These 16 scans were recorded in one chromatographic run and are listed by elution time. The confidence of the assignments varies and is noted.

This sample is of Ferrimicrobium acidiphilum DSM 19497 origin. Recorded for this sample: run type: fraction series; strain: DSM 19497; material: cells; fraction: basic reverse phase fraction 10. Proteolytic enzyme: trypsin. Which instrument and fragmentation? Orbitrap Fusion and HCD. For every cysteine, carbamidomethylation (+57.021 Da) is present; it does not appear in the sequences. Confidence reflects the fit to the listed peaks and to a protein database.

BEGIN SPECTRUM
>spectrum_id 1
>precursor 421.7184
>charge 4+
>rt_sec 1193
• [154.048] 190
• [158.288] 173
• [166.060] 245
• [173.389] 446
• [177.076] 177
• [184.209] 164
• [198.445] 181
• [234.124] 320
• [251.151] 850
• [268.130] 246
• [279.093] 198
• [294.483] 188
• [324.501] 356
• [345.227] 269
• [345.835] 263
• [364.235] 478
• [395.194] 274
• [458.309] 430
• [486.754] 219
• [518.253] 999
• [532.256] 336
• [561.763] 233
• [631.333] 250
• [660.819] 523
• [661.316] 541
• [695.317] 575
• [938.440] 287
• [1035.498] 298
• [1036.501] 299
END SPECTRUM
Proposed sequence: ILHPTSPGSVYHM[Oxidation]TK [0.95]; or IHLPTSPGSVYHM[Oxidation]TK [0.05]
Error: -0.3 ppm
Matched intensity: 61%
Taxon: Ferrimicrobium acidiphilum
Annotation under the best match:
251.15	int. LH
294.48	y7(3+)
345.84	y9(3+)
364.24	b3
395.19	y3
518.25	y9(2+)
532.26	y4
561.76	y10(2+)
660.82	y12(2+)
661.32	y12(2+)+i
695.32	y5
938.44	y8
1035.50	y9
1036.50	y9+i

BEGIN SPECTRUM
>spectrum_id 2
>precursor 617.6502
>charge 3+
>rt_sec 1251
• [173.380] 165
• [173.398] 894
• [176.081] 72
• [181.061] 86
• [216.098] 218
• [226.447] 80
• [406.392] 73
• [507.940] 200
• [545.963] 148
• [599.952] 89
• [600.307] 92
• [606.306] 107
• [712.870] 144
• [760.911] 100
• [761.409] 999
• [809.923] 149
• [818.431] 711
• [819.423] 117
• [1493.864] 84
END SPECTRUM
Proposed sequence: SQNPAQ[Deamidated]ADKAHAEITLR [0.45]
Annotation:
216.10	b2
507.94	y14(3+)
712.87	y13(2+)
761.41	y14(2+)
809.92	y15-NH3(2+)
818.43	y15(2+)

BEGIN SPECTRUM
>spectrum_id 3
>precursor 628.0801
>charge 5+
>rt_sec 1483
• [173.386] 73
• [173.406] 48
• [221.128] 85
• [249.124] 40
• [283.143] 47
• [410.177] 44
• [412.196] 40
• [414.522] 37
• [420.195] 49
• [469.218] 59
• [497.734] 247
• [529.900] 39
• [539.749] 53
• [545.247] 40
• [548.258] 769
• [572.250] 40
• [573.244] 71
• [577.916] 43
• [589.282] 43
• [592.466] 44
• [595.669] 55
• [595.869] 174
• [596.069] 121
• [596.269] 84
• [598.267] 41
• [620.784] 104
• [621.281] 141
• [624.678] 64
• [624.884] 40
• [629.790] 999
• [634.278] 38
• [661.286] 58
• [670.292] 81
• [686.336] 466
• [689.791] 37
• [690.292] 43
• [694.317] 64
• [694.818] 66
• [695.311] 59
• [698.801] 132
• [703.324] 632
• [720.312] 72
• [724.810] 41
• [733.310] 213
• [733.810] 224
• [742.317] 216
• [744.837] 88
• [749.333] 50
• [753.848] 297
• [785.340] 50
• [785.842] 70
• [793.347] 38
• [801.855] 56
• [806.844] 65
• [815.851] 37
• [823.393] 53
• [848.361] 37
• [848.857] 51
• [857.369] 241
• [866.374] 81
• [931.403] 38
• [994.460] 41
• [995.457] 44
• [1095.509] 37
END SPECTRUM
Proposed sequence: SGPCTINNAHNTESFTFYTGNHPHNYR [0.90]
Error: -0.0 ppm
Matched intensity: 79%
Taxon: Ferrimicrobium acidiphilum
Annotation:
221.13	int. FT-CO
249.12	int. FT
410.18	int. TGNH
420.20	y10(3+)
469.22	y7(2+)
497.73	y8(2+)
539.75	y9-NH3(2+)
548.26	y9(2+)
589.28	y4
598.27	b6-H2O
620.78	y10-H2O(2+)
621.28	y10-NH3(2+)
624.68	precursor-NH3(5+)
624.88	precursor-NH3(5+)+i
629.79	y10(2+)
634.28	b12(2+)
686.34	y5
689.79	b13-H2O(2+)
690.29	b13-NH3(2+)
694.32	y11-H2O(2+)
694.82	y11-NH3(2+)
698.80	b13(2+)
703.32	y11(2+)
733.31	b14-H2O(2+)
733.81	b14-H2O(2+)+i
742.32	b14(2+)
744.84	y12-H2O(2+)
753.85	y12(2+)
806.84	b15-H2O(2+)
815.85	b15(2+)
823.39	y6
857.37	b16-H2O(2+)
866.37	b16(2+)
931.40	b17-NH3(2+)
994.46	y8
995.46	y8+i
1095.51	y9

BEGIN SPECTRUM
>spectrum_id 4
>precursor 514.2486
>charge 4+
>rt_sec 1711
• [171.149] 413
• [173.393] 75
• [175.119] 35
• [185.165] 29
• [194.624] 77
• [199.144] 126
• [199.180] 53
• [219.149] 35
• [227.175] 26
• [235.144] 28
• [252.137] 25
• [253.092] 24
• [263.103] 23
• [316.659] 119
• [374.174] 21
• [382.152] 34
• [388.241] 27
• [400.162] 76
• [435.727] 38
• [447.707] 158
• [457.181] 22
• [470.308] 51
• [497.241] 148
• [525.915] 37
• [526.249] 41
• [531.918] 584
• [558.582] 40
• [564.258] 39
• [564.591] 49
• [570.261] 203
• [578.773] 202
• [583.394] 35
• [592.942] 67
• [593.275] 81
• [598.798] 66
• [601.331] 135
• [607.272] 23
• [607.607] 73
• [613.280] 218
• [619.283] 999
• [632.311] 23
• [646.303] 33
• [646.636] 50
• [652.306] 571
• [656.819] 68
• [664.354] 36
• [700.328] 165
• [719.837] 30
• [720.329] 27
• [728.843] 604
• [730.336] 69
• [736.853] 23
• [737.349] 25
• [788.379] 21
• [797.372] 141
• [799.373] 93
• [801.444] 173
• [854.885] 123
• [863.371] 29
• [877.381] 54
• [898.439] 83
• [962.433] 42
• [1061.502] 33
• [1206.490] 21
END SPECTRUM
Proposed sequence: VVFDHGSGVYVFDEDGRR [0.99]
Error: -0.0 ppm
Matched intensity: 75%
Taxon: Ferrimicrobium acidiphilum
Annotation:
171.15	a2
175.12	y1
194.62	y3(2+)
199.14	b2
252.14	y4(2+)
253.09	int. DH
263.10	int. FD
316.66	y5(2+)
374.17	y6(2+)
388.24	y3
400.16	int. FDH
447.71	y7(2+)
457.18	int. FDHG
497.24	y8(2+)
531.92	y14(3+)
570.26	y15(3+)
578.77	y9(2+)
619.28	y16(3+)
632.31	y5
652.31	y17(3+)
656.82	y11(2+)
700.33	y12(2+)
719.84	y13-H2O(2+)
720.33	y13-NH3(2+)
728.84	y13(2+)
797.37	y14(2+)
799.37	b8
854.89	y15(2+)
877.38	y7-NH3
898.44	b9
1061.50	b10

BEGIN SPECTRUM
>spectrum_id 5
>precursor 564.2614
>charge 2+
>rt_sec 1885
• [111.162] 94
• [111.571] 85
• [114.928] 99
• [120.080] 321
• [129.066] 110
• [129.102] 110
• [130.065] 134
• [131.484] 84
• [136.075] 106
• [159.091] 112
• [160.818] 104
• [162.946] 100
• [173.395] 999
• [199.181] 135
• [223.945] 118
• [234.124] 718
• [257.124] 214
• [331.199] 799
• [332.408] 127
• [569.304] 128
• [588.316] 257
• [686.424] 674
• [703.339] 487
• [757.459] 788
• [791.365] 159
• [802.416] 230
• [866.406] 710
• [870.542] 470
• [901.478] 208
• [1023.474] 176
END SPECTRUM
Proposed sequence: NFYDAWPSK [0.99]
Error: -0.1 ppm
Matched intensity: 41%
Taxon: Ferrimicrobium acidiphilum
Annotation:
120.08	Imm-F
129.10	y1-H2O
136.08	Imm-Y
159.09	Imm-W
234.12	a2
331.20	y3
588.32	y5
703.34	y6
866.41	y7

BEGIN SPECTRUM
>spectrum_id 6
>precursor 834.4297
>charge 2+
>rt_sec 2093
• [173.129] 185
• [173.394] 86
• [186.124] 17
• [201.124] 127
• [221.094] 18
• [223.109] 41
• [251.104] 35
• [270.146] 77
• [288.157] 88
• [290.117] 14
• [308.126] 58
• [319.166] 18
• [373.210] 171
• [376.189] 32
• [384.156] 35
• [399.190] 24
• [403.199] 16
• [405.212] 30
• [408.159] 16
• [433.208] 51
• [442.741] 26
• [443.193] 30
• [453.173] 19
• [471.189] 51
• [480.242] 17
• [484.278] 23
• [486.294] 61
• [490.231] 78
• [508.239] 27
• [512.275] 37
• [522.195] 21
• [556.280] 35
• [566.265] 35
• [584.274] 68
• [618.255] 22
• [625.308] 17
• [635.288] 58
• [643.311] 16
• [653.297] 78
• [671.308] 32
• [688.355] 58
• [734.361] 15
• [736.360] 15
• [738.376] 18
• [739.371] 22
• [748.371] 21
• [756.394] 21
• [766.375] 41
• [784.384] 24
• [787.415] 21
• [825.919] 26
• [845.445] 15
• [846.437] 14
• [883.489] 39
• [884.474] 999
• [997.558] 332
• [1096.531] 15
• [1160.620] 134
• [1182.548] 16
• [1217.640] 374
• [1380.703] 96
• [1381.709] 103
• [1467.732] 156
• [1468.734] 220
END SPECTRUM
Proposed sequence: SISYGYLPVSDLPQ[Deamidated]K [0.98]
Error: -0.3 ppm
Matched intensity: 85%
Taxon: Ferrimicrobium acidiphilum
Annotation:
173.13	a2
201.12	b2
221.09	int. YG
223.11	int. SY-CO
251.10	int. SY
270.15	b3-H2O
288.16	b3
308.13	int. SYG
373.21	y3
384.16	int. YGY
399.19	int. PVSD
433.21	b4-H2O
442.74	y8(2+)
471.19	int. SYGY
480.24	a5
486.29	y4
490.23	b5-H2O
508.24	b5
512.28	int. PVSDL
643.31	a6
653.30	b6-H2O
671.31	b6
688.36	y6
734.36	y13(2+)
756.39	a7
766.38	b7-H2O
784.38	b7
787.42	y7
825.92	precursor-NH3(2+)
884.47	y8
997.56	y9
1160.62	y10
1182.55	b11
1217.64	y11
1380.70	y12
1381.71	y12+i
1467.73	y13
1468.73	y13+i

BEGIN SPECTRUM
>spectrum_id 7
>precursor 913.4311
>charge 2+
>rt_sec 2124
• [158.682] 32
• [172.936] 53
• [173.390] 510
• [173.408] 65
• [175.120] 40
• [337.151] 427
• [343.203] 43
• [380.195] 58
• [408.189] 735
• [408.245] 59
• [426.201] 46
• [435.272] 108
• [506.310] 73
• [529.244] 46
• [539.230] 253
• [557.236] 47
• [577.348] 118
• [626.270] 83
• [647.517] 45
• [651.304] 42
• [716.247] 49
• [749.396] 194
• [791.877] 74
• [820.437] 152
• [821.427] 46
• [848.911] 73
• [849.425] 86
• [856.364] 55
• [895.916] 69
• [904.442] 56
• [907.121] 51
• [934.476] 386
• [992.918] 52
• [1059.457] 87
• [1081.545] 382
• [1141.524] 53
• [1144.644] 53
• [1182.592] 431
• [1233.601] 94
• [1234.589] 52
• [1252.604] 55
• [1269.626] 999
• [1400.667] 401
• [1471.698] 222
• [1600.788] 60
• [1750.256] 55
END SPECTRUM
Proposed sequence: EPQAMSTFNAGDAAFLR [0.99]
Error: +0.6 ppm
Matched intensity: 75%
Taxon: Ferrimicrobium acidiphilum
Annotation:
175.12	y1
337.15	b3-H2O
408.19	b4-H2O
426.20	b4
435.27	y3
506.31	y4
529.24	a5
539.23	b5-H2O
557.24	b5
577.35	y5
749.40	y7
791.88	y15-NH3(2+)
820.44	y8
848.91	y16(2+)
934.48	y9
1059.46	b10-H2O
1081.55	y10
1182.59	y11
1252.60	y12-NH3
1269.63	y12
1400.67	y13
1471.70	y14

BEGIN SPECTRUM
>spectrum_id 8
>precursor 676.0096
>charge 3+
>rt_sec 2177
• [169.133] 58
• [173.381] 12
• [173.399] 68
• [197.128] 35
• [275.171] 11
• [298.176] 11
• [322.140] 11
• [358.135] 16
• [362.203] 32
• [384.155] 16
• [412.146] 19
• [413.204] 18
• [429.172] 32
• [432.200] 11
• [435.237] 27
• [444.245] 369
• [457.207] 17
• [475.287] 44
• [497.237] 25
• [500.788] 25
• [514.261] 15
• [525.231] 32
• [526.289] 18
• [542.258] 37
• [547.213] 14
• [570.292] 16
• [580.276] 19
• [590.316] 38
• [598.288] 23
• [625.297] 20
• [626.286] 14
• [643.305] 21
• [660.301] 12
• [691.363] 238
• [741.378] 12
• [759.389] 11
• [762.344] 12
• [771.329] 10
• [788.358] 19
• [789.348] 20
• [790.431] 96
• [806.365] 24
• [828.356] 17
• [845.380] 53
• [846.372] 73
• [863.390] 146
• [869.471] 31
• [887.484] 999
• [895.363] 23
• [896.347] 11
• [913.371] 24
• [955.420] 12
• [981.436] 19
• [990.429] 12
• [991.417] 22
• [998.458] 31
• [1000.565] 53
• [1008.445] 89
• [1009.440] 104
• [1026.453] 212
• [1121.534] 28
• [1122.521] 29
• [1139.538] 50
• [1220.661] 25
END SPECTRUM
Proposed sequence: AGN[Deamidated]NAITYGYLPVTDLSQK [0.65]; or AGNN[Deamidated]AITYGYLPVTDLSQK [0.30]
Taxon: Ferrimicrobium acidiphilum
Annotation under the best match:
169.13	int. PV-CO
197.13	int. PV
275.17	y2
298.18	int. PVT
322.14	int. TYG
358.14	b4
362.20	y3
384.16	int. YGY
412.15	b5-NH3
413.20	int. PVTD
429.17	b5
435.24	y8-H2O(2+)
444.25	y8(2+)
475.29	y4
497.24	int. YGYL
500.79	y9(2+)
514.26	a6
525.23	b6-NH3
526.29	int. PVTDL
542.26	b6
590.32	y5
625.30	b7-H2O
643.31	b7
691.36	y6
788.36	b8-H2O
789.35	b8-NH3
790.43	y7
806.37	b8
845.38	b9-H2O
863.39	b9
869.47	y8-H2O
887.48	y8
998.46	a10
1000.57	y9
1008.45	b10-H2O
1009.44	b10-H2O+i
1026.45	b10
1121.53	b11-H2O
1122.52	b11-NH3
1139.54	b11
1220.66	y11

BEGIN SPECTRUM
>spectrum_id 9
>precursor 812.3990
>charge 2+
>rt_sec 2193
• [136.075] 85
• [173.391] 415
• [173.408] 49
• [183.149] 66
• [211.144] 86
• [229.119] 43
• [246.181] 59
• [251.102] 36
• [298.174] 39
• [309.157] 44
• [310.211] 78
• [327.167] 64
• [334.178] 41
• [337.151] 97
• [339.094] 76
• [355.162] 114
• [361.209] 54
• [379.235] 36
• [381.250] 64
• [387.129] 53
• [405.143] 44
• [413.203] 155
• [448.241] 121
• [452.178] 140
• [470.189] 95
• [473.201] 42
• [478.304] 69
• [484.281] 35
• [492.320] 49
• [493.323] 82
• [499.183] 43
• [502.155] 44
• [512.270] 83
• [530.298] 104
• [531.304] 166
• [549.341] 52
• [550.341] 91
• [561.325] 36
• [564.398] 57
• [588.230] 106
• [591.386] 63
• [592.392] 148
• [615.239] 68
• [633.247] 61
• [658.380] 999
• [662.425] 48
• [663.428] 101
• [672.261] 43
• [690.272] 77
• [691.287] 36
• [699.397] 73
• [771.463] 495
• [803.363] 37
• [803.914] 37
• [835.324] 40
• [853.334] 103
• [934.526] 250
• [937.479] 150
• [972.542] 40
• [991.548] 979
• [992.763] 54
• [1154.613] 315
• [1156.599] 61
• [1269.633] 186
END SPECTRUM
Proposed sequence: N[Ammonia-loss]GSLDYGYLPLSDVK [0.70]
Annotation:
136.08	Imm-Y
183.15	int. LP-CO
211.14	int. LP
229.12	int. LD
246.18	y2
327.17	a4
334.18	int. GYL
337.15	b4-H2O
355.16	b4
361.21	y3
413.20	int. PLSD
448.24	y4
452.18	b5-H2O
470.19	b5
499.18	int. DYGY
512.27	int. PLSDV
561.33	y5
615.24	b6-H2O
633.25	b6
658.38	y6
672.26	b7-H2O
690.27	b7
771.46	y7
835.32	b8-H2O
853.33	b8
934.53	y8
991.55	y9
1154.61	y10
1269.63	y11

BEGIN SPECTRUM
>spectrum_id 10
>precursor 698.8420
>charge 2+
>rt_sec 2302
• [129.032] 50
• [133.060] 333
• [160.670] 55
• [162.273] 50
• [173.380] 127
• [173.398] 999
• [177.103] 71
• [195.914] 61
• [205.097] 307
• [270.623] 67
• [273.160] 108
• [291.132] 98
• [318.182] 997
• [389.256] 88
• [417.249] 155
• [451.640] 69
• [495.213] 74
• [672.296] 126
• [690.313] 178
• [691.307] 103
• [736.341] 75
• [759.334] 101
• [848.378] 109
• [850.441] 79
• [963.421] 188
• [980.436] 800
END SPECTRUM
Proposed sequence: GFIVPTDTAGFSAN [0.85]
Error: +1.7 ppm
Matched intensity: 57%
Taxon: Ferrimicrobium acidiphilum
Annotation:
133.06	y1
177.10	a2
205.10	b2
291.13	y3
318.18	b3
389.26	a4
417.25	b4
495.21	y5
963.42	y10-NH3
980.44	y10

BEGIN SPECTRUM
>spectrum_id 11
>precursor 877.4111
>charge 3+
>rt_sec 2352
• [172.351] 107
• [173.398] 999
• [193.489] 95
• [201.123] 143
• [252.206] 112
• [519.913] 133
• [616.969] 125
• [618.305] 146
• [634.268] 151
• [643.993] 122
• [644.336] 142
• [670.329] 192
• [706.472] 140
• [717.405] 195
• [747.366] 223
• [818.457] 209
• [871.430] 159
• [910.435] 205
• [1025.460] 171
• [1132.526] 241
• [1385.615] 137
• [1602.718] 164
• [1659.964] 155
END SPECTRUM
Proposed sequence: HQAGYIYLADITCVDYLNDQ[Deamidated]TR [0.50]; or HQAGYIYLADITCVDYLN[Deamidated]DQTR [0.35]
Taxon: Ferrimicrobium acidiphilum
Annotation under the best match:
634.27	y5
670.33	b6
747.37	y6
910.44	y7
1025.46	y8
1132.53	b10
1385.62	y11

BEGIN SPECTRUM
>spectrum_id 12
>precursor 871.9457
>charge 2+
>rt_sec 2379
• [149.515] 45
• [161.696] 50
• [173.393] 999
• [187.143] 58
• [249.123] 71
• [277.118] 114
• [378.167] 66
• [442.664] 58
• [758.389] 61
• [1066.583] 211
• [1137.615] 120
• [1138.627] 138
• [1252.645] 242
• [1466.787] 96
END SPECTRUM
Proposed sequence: FETIDAGEAILYATTK [0.90]
Error: -0.3 ppm
Matched intensity: 45%
Taxon: Ferrimicrobium acidiphilum
Annotation:
249.12	a2
277.12	b2
378.17	b3
1066.58	y10
1137.62	y11
1138.63	y11+i
1252.65	y12
1466.79	y14

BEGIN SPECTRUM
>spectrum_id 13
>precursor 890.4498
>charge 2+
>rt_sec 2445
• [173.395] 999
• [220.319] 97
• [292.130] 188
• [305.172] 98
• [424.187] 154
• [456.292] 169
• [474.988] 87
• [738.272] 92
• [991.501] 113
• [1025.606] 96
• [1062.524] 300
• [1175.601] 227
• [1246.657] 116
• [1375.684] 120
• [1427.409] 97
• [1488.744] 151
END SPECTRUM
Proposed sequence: YQLEALAQ[Deamidated]SGFDPLAR [0.80]
Annotation:
292.13	b2
456.29	y4
991.50	y9
1062.52	b10
1175.60	y11
1246.66	y12
1375.68	y13
1488.74	y14

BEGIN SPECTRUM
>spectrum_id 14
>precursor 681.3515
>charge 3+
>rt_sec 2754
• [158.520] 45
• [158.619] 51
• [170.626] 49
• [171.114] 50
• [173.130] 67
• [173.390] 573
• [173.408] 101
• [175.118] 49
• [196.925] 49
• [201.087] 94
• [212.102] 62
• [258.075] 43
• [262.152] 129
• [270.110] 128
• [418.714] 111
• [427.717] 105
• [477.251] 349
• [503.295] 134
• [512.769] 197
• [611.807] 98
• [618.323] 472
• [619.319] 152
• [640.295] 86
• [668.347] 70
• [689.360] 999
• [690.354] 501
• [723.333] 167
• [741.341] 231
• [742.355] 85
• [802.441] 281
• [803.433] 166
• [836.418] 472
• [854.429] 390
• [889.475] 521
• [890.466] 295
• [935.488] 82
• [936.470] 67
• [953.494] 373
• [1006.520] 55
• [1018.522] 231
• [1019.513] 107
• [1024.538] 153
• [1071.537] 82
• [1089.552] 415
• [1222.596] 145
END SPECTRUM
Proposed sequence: NPELDATLVAQ[Deamidated]SIADQISR [0.90]
Error: -0.0 ppm
Matched intensity: 63%
Taxon: Ferrimicrobium acidiphilum
Annotation:
171.11	int. VA
175.12	y1
201.09	int. AQ[Deamidated]
212.10	b2
262.15	y2
503.30	y4
618.32	y5
640.30	b6
689.36	y6
723.33	b7-H2O
741.34	b7
802.44	y7
836.42	b8-H2O
854.43	b8
889.48	y8
935.49	b9-H2O
936.47	b9-NH3
953.49	b9
1006.52	b10-H2O
1018.52	y9
1024.54	b10
1071.54	y10-H2O
1089.55	y10
1222.60	b12-H2O

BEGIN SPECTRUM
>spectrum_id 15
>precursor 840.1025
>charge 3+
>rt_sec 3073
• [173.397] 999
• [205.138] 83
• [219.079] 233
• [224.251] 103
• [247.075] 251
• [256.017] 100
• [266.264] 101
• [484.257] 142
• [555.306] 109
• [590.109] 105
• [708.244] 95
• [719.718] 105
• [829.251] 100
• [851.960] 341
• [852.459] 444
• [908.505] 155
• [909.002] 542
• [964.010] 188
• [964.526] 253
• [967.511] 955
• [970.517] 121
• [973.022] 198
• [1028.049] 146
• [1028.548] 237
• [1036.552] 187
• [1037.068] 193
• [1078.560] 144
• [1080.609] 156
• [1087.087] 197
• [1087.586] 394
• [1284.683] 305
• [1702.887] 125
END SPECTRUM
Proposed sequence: DMVTQQLGTFLGFIPHW[Dioxidation]NIIR [0.35]
Annotation:
219.08	a2
247.08	b2
484.26	y7(2+)
851.96	y14(2+)
852.46	y14(2+)+i
908.51	y15(2+)
964.01	y16-NH3(2+)
967.51	y7
1028.05	y17-NH3(2+)
1028.55	y17-NH3(2+)+i
1036.55	y17(2+)
1078.56	y18-NH3(2+)
1080.61	y8
1087.09	y18(2+)
1087.59	y18(2+)+i
1284.68	y10
1702.89	y14

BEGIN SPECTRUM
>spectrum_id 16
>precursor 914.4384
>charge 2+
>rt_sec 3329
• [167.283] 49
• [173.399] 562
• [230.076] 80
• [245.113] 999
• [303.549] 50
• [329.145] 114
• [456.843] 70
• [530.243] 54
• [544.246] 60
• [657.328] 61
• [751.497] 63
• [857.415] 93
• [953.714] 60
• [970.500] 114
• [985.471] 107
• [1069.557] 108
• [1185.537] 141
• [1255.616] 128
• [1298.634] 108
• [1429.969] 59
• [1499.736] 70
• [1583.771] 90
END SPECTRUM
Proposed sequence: NDVPLSDMIAELVGEPE [0.90]
Error: +0.8 ppm
Matched intensity: 58%
Taxon: Ferrimicrobium acidiphilum
Annotation:
230.08	b2
245.11	y2
329.15	b3
530.24	y5
544.25	int. PLSDM
657.33	int. PLSDMI
985.47	b9
1185.54	b11
1298.63	b12
1499.74	y14
1583.77	b15